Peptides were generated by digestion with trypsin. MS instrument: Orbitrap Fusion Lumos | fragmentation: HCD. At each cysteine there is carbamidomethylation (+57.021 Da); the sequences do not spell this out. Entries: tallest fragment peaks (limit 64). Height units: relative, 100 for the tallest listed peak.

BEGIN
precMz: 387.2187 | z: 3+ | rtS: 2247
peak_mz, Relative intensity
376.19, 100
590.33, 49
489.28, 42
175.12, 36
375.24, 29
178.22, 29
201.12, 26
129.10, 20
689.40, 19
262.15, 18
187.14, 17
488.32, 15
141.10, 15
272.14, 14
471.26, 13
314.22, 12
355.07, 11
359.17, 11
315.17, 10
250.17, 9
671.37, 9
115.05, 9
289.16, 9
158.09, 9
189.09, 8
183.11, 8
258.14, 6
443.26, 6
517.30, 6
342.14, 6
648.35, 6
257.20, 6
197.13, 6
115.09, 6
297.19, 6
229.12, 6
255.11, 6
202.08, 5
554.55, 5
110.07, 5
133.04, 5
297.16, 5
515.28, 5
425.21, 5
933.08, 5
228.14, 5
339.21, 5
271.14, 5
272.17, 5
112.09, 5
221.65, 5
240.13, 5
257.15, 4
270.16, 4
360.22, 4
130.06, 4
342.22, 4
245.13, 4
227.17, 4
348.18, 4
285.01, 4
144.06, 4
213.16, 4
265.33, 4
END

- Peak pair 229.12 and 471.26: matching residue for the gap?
  Gap: 242.14 | Match: lysine (K) with a diglycine remnant of ubiquitin | Residue mass: 242.14

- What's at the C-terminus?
  R, that is, arginine.

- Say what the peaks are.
  immonium R-17 (112.09) | y1-17 (158.09) | y1 (175.12) | a2 (201.12) | internal SN (202.08) | b2 (229.12) | y2-17 (272.14) | y2 (289.16) | internal ISN-18 (297.16) | internal K[GG]V-28 (314.22) | internal ISN (315.17) | internal K[GG]V (342.22) | y3-17 (359.17) | y3 (376.19) | a3 (443.26) | b3 (471.26) | y4 (489.28) | y5 (590.33) | b5 (671.37) | y6 (689.40)

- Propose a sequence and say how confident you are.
  VEK[GG]VTISNR
Reliability: 99%
Could also be: nothing close

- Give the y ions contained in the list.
  y1, y2, y3, y4, y5 and y6.

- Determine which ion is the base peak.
  The ion at m/z 376.19 is y3, corresponding to the last 3 residues (SNR), charge 1+.